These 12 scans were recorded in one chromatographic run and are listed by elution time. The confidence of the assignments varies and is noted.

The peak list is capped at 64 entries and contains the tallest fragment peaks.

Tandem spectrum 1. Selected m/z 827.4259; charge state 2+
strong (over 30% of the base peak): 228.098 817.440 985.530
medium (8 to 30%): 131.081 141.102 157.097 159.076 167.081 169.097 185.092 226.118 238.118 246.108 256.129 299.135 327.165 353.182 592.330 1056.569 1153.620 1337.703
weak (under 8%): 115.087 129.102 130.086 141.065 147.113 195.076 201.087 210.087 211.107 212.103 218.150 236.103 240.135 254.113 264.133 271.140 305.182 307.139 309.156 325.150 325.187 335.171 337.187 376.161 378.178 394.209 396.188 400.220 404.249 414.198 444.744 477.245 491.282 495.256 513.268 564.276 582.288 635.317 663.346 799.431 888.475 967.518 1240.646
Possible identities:
1) SASAPSPAPAPQTSVSAK | confident
Bond coverage: 15 of 17 | Source protein: LysM domain protein (BG04_5496, A0A0B6A9K9) | Residues whose order the peaks leave open: S1-A2, P11-Q12
Identified fragments:
* 817.440 = y8
* 985.530 = y10
* 228.098 = b3-H2O
* 1153.620 = y12
* 169.097 = int AP
* 159.076 = b2
* 185.092 = int PS
* 141.102 = int AP-CO
* 131.081 = a2
* 299.135 = b4-H2O
* 167.081 = int PS-H2O
* 353.182 = int APSP
* 238.118 = int SAP-H2O
* 327.165 = int PQT
* 1056.569 = y11
* 157.097 = int PS-CO
* 246.108 = b3
* 1337.703 = y14
* 256.129 = int SAP
* 226.118 = int PQ
* 592.330 = y6
* 495.256 = int PAPQT
* 309.156 = int PQT-H2O
* 888.475 = y9
* 337.187 = int PAPA
* 305.182 = y3
* 491.282 = y5
* 147.113 = y1
* 129.102 = y1-H2O
* 799.431 = y8-H2O
* 1240.646 = y13
* 513.268 = int PQTSV
* 130.086 = y1-NH3
* 394.209 = int PAPQ
* 404.249 = y4
* 582.288 = int PAPQTS
* 967.518 = y10-H2O
* 396.188 = b5-H2O
* 414.198 = b5
* 141.065 = b2-H2O
* 240.135 = int APA
* 218.150 = y2
* 444.744 = y9^2

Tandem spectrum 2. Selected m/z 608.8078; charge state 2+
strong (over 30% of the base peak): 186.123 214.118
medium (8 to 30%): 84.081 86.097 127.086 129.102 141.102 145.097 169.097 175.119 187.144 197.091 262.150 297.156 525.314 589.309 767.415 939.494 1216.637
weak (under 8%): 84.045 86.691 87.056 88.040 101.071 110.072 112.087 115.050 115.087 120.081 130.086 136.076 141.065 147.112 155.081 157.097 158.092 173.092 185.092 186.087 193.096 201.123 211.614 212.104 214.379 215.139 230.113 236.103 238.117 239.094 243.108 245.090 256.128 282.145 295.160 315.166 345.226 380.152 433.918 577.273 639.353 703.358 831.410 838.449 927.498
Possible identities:
1) NVTAGANPM[+15.9949]GIR | likely
2) NVTAGANPM[+15.9949]GLR | unlikely
Identified fragments under the best match:
* 186.123 = a2
* 214.118 = b2
* 297.156 = b3-H2O
* 525.314 = y5-CH4SO
* 86.097 = L/I immonium
* 175.119 = y1
* 767.415 = y8-CH4SO
* 145.097 = int TA-CO
* 197.091 = b2-NH3
* 939.494 = y10-CH4SO
* 589.309 = y5
* 173.092 = int TA
* 315.166 = b3
* 158.092 = y1-NH3
* 838.449 = y9-CH4SO
* 831.410 = y8
* 87.056 = a1
* 639.353 = y6-CH4SO
* 345.226 = y3
* 186.087 = int AN
* 230.113 = int TAG
* 112.087 = R-NH3 immonium
* 243.108 = int GAN
* 155.081 = int TA-H2O
* 703.358 = y6
* 212.104 = int NP
* 201.123 = int VT

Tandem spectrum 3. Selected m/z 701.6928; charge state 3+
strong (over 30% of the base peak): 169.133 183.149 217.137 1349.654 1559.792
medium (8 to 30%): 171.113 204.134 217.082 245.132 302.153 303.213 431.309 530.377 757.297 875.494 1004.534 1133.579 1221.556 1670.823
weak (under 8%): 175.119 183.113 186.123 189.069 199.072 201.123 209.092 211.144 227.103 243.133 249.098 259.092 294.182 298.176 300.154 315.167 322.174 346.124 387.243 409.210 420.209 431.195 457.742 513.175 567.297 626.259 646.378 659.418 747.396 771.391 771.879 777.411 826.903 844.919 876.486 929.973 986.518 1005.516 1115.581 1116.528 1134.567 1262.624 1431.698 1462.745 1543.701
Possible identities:
1) IMGIEPISEEESEEVKRK | confident
Bond coverage: 14 of 17 | Source protein: Chorismate synthase (aroC, A0A0B6AI76) | Residues whose order the peaks leave open: I1-M2, S12-E13, R17-K18
Identified fragments:
* 1559.792 = y13
* 217.137 = a2
* 1349.654 = y11
* 183.149 = int PI-CO
* 302.153 = b3
* 245.132 = b2
* 1670.823 = y14-H2O
* 875.494 = y7
* 171.113 = int GI
* 303.213 = y2
* 1133.579 = y9
* 431.309 = y3
* 530.377 = y4
* 1004.534 = y8
* 217.082 = int SE
* 211.144 = int PI
* 1462.745 = y12
* 1262.624 = y10
* 986.518 = y8-H2O
* 189.069 = int MG
* 659.418 = y5
* 209.092 = int EP-H2O
* 346.124 = int SEE
* 771.391 = y13-H2O^2
* 929.973 = y16^2
* 844.919 = y14^2
* 300.154 = int GIE
* 243.133 = int IE
* 259.092 = int EE
* 227.103 = int EP
* 298.176 = int PIS
* 431.195 = int MGIE
* 183.113 = int IS-H2O
* 201.123 = int IS
* 567.297 = y9^2
* 771.879 = y13-NH3^2
* 199.072 = int SE-H2O
Looks chimeric with: IMDEHMILSEGK (2+), giving y2 204.134, y4 420.209, b5 626.259, y6 646.378, b6 757.297

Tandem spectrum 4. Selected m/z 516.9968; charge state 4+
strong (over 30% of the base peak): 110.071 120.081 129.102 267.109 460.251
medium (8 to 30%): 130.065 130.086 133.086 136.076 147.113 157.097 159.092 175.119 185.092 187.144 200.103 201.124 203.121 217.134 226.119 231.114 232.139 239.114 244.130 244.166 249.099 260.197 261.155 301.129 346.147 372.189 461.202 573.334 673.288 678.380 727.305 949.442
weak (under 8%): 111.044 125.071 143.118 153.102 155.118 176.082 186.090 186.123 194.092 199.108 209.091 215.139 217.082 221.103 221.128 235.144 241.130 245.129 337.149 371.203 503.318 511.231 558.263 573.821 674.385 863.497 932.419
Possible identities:
1) TREGNDLYHEMTDSGVIK | probable
Bond coverage: 6 of 17 | Source protein: ATP synthase subunit beta (atpD, A0A0B6ASD8) | Residues whose order the peaks leave open: T1-N5, L7-Y8, H9-D13, S14-V16
Identified fragments:
* 129.102 = y1-H2O
* 110.071 = H immonium
* 147.113 = y1
* 136.076 = Y immonium
* 130.086 = y1-NH3
* 673.288 = b6
* 226.119 = int SGV-H2O
* 244.130 = int SGV
* 260.197 = y2
* 949.442 = b8
* 558.263 = b5
* 932.419 = b8-NH3
* 337.149 = b6^2
* 241.130 = b2-NH3
* 503.318 = y5
Looks chimeric with: HEPFTDFTIAQNK (3+), giving y2 261.155, b2 267.109, y4 460.251, b4 511.231, y5 573.334, y6 674.385, b6 727.305

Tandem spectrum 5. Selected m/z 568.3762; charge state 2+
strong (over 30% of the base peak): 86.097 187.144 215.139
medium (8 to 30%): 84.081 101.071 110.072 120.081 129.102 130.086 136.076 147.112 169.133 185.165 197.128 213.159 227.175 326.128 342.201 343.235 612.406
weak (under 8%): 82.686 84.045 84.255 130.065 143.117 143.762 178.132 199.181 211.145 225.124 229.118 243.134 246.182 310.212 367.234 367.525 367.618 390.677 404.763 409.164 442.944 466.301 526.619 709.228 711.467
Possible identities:
1) TILPVIGVPVK | confident
Bond coverage: 7 of 10 | Source protein: N5-carboxyaminoimidazole ribonucleotide mutase (purE, A0A0B6A9D3) | Residues whose order the peaks leave open: T1-I2, I6-V8
Identified fragments:
* 187.144 = a2
* 86.097 = L/I immonium
* 215.139 = b2
* 343.235 = y3
* 197.128 = b2-H2O
* 612.406 = y6
* 185.165 = int VI-CO
* 84.081 = K-NH3 immonium
* 213.159 = int VI
* 129.102 = y1-H2O
* 147.112 = y1
* 227.175 = int IL
* 130.086 = y1-NH3
* 199.181 = int IL-CO
* 367.234 = int PVIG
* 310.212 = b3-H2O
* 466.301 = int PVIGV
* 711.467 = y7
* 211.145 = int LP
* 404.763 = y8^2
* 246.182 = y2

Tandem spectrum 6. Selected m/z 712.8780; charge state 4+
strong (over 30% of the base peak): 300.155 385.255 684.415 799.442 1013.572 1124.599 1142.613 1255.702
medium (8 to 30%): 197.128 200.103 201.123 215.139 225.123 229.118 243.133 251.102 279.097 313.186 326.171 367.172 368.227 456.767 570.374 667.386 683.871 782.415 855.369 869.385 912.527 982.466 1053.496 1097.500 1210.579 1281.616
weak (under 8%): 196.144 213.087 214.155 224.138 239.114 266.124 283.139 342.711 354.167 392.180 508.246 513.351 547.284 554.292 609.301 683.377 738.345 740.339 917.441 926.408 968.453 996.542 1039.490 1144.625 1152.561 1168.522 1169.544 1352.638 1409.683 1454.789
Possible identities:
1) LADLMETHQLELAQLETLDNGKPIR | confident
Bond coverage: 14 of 24 | Source protein: Aldehyde dehydrogenase family protein (BG04_4339, A0A0B6ADK7) | Residues whose order the peaks leave open: L1-D3, L4-Q9, A13-Q14, P23-R25
Identified fragments:
* 684.415 = y6
* 385.255 = y3
* 1013.572 = y9
* 799.442 = y7
* 300.155 = b3
* 1142.613 = y10
* 1255.702 = y11
* 1124.599 = y10-H2O
* 1281.616 = b11
* 912.527 = y8
* 570.374 = y5
* 201.123 = int DL-CO
* 200.103 = int AQ
* 243.133 = int LE
* 667.386 = y6-NH3
* 215.139 = int TL
* 197.128 = int TL-H2O
* 229.118 = int DL
* 456.767 = y8^2
* 313.186 = int LAQ
* 367.172 = int THQ
* 225.123 = int LE-H2O
* 683.871 = y12-NH3^2
* 368.227 = y3-NH3
* 782.415 = y7-NH3
* 513.351 = y4
* 683.377 = y12-H2O^2
* 996.542 = y9-NH3
* 1039.490 = b9
* 342.711 = y6^2
* 266.124 = int HQ
* 239.114 = int TH
* 1454.789 = y13
* 1152.561 = b10

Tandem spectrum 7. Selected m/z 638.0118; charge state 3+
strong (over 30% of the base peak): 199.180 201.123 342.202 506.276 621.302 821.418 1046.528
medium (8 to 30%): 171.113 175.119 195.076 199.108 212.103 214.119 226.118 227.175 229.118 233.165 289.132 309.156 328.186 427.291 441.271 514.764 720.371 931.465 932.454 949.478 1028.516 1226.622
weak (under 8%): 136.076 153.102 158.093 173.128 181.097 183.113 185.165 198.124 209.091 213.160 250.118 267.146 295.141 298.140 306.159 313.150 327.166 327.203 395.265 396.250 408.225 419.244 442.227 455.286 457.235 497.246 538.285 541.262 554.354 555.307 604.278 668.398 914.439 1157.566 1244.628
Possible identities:
1) LIDIVNPTPQTVDSLMR | confident
Bond coverage: 14 of 16 | Source protein: Small ribosomal subunit protein uS10 (rpsJ, A0A0B6A6S5) | Residues whose order the peaks leave open: P7-T8
Identified fragments:
* 199.180 = a2
* 1046.528 = y9
* 506.276 = y4
* 821.418 = y7
* 342.202 = b3
* 621.302 = y5
* 201.123 = int TV
* 226.118 = int PQ
* 229.118 = int ID
* 171.113 = int PT-CO
* 227.175 = b2
* 175.119 = y1
* 720.371 = y6
* 328.186 = int DIV
* 1028.516 = y9-H2O
* 212.103 = int NP
* 932.454 = y8-NH3
* 514.764 = y9-H2O^2
* 427.291 = a4
* 309.156 = int TPQ-H2O
* 441.271 = int IDIV
* 931.465 = y8-H2O
* 214.119 = int VN
* 949.478 = y8
* 199.108 = int PT
* 289.132 = y2-NH3
* 1226.622 = y11-H2O
* 173.128 = int TV-CO
* 455.286 = b4
* 327.166 = int TPQ
* 181.097 = int PT-H2O
* 442.227 = int DIVN
* 1244.628 = y11
* 213.160 = int IV
* 306.159 = y2
* 419.244 = y3
* 198.124 = int PQ-CO
* 668.398 = b6
* 183.113 = int TV-H2O
* 185.165 = int IV-CO
* 158.093 = y1-NH3
* 604.278 = y5-NH3
* 554.354 = b5
* 295.141 = int NPT-H2O
* 541.262 = int PQTVD
* 313.150 = int NPT
* 327.203 = int IVN

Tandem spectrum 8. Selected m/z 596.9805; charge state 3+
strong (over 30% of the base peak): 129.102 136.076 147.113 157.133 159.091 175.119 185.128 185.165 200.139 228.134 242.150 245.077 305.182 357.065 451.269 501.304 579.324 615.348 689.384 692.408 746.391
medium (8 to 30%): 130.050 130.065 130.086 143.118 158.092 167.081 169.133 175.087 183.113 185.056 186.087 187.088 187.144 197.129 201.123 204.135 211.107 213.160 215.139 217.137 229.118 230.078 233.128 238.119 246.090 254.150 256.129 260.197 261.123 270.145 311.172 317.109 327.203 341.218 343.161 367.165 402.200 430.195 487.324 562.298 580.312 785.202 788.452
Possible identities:
1) IAVGLTLDEMMNPVTGK | confident
Bond coverage: 8 of 16 | Source protein: Carbamoyl phosphate synthase large chain (carB, A0A0B6AD44) | Residues whose order the peaks leave open: I1-A2, V3-G4, L5-M10, P13-V14
Identified fragments:
* 501.304 = y5
* 305.182 = y3
* 228.134 = int AVG
* 129.102 = y1-H2O
* 157.133 = a2
* 615.348 = y6
* 746.391 = y7
* 185.128 = b2
* 242.150 = y5-H2O^2
* 147.113 = y1
* 204.135 = y2
* 130.086 = y1-NH3
* 341.218 = b4
* 311.172 = int NPV

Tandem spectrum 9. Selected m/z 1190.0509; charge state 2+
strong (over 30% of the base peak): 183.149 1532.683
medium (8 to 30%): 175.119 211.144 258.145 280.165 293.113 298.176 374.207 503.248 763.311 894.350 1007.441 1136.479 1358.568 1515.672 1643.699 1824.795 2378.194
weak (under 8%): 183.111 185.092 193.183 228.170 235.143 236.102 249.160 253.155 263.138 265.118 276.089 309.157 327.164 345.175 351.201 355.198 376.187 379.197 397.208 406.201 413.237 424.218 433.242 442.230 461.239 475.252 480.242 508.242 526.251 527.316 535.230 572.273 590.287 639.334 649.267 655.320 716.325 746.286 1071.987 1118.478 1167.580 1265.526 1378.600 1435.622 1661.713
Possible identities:
1) SGISPIYEPGLEELMNNNMDR | confident
Bond coverage: 16 of 20 | Source protein: UDP-glucose 6-dehydrogenase (BG04_3430, A0A0B6AK39) | Residues whose order the peaks leave open: S1-I3, N18-D20
Identified fragments:
* 1532.683 = y13
* 183.149 = int PI-CO
* 211.144 = int PI
* 175.119 = y1
* 374.207 = int PIY
* 1515.672 = y13-NH3
* 1007.441 = y8
* 293.113 = int YE
* 1136.479 = y9
* 1643.699 = y14-H2O
* 894.350 = y7
* 298.176 = int ISP
* 1824.795 = y15
* 258.145 = b3
* 763.311 = y6
* 503.248 = int PIYE
* 280.165 = int ISP-H2O
* 1265.526 = y10
* 1435.622 = y12
* 649.267 = y5
* 397.208 = int EPGL
* 345.175 = b4
* 1661.713 = y14
* 327.164 = b4-H2O
* 424.218 = b5-H2O
* 185.092 = int SP
* 639.334 = int PGLEEL
* 461.239 = int SPIY
* 442.230 = b5
* 746.286 = y6-NH3
* 526.251 = int PGLEE
* 265.118 = int YE-CO
* 355.198 = int GISP
* 1118.478 = y9-H2O
* 1378.600 = y11
* 535.230 = y4

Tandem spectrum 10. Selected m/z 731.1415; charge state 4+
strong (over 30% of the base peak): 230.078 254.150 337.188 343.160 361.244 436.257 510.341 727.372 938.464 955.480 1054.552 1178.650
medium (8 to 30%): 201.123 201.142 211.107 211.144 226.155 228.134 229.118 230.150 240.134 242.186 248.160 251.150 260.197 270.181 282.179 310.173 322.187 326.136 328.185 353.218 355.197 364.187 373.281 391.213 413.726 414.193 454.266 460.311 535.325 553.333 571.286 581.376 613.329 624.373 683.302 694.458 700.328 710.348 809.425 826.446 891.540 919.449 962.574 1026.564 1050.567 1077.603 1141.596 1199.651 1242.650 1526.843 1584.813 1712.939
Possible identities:
1) AALKNDNVEVVAINDLTDANM[+15.9949]LAHLLK | confident
Bond coverage: 14 of 26 | Source protein: Glyceraldehyde-3-phosphate dehydrogenase (gap, A0AAX6BS42) | Residues whose order the peaks leave open: A1-D6, V11-I13, N14-L16, A19-M21, L26-K27
Identified fragments:
* 955.480 = b9
* 727.372 = b7
* 343.160 = int NVE
* 510.341 = y4
* 1178.650 = y11-CH4SO
* 1054.552 = b10
* 938.464 = b9-NH3
* 1242.650 = y11
* 962.574 = y9-CH4SO
* 1077.603 = y10-CH4SO
* 1026.564 = y9
* 826.446 = b8
* 373.281 = y3
* 809.425 = b8-NH3
* 1141.596 = y10
* 322.187 = int LAH
* 328.185 = int VEV
* 694.458 = y6
* 581.376 = y5
* 710.348 = b7-NH3
* 260.197 = y2
* 1584.813 = y14
* 270.181 = int VVA
* 242.186 = y2-H2O
* 891.540 = y8-CH4SO
* 364.187 = b7^2
* 613.329 = b6
* 413.726 = b8^2

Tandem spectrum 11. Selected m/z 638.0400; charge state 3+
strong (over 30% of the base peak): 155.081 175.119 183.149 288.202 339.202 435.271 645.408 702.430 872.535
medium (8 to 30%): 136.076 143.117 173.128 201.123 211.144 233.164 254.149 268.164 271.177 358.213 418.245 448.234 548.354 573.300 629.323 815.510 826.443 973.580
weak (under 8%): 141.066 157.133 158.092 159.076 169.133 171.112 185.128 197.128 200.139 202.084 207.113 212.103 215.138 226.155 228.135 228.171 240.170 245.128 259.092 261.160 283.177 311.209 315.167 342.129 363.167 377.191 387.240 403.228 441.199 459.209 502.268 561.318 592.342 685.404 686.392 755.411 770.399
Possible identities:
1) GPVPLQYAITGLGPIFIR | confident
Bond coverage: 14 of 17 | Source protein: Glyoxalase/Bleomycin resistance /Dioxygenase superfamily protein (BG04_4681, A0A0B6AWR1) | Residues whose order the peaks leave open: G1-P2, P4-Q6
Identified fragments:
* 702.430 = y6
* 645.408 = y5
* 288.202 = y2
* 175.119 = y1
* 155.081 = b2
* 435.271 = y3
* 183.149 = int PL-CO
* 339.202 = int PLQ
* 872.535 = y8
* 548.354 = y4
* 973.580 = y9
* 826.443 = b8
* 211.144 = int PL
* 573.300 = int PLQYA
* 136.076 = Y immonium
* 815.510 = y7
* 254.149 = b3
* 233.164 = int IF-CO
* 268.164 = int LGP
* 143.117 = int GL-CO
* 358.213 = int PIF
* 271.177 = y2-NH3
* 418.245 = y3-NH3
* 502.268 = int PLQY
* 158.092 = y1-NH3
* 226.155 = a3
* 169.133 = int PV-CO
* 755.411 = b7
* 261.160 = int IF
* 159.076 = int TG
* 685.404 = y6-NH3
* 592.342 = b6
* 228.135 = int GLG
* 197.128 = int PV
* 363.167 = int QYA
* 157.133 = int AI-CO
* 141.066 = int TG-H2O
* 171.112 = int GL
* 215.138 = int IT
* 185.128 = int AI

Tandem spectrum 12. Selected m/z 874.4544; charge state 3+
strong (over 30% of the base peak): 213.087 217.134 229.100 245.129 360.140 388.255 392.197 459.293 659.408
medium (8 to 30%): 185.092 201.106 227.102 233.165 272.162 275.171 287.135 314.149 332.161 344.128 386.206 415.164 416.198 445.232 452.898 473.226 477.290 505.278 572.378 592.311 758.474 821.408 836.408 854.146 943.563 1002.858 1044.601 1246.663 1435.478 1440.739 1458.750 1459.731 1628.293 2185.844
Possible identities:
1) VSPFFIPMMIPDMATGQVSIALGAK | probable
Bond coverage: 10 of 24 | Source protein: 3-oxoacyl-[acyl-carrier-protein] synthase 2 (fabF, A0A0B6AMI2) | Residues whose order the peaks leave open: V1-I10, P11-D12, M13-A14, G16-Q17, G23-K25
Identified fragments:
* 392.197 = int PFF
* 360.140 = int PMM
* 659.408 = y7
* 388.255 = y4
* 459.293 = y5
* 275.171 = y3
* 505.278 = int PFFI
* 344.128 = int PDM
* 473.226 = int IPMM
* 314.149 = int SPF-H2O
* 1044.601 = y11
* 758.474 = y8
* 943.563 = y10
* 287.135 = int TGQ
* 1458.750 = y15
* 415.164 = int PDMA
* 1440.739 = y15-H2O
* 272.162 = int SIA
* 1246.663 = y13
* 332.161 = int SPF
* 386.206 = int TGQV
* 572.378 = y6

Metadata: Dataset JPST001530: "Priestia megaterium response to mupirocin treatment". Material from Priestia megaterium NBRC 15308 = ATCC 14581 was analysed. Proteomic analysis of Priestia megaterium cells on a Q Exactive mass spectrometer. Sample conditions: strain: NBRC 15308 (ATCC 14581). Digestion of the proteins employed trypsin. For these measurements the instrument was Q Exactive.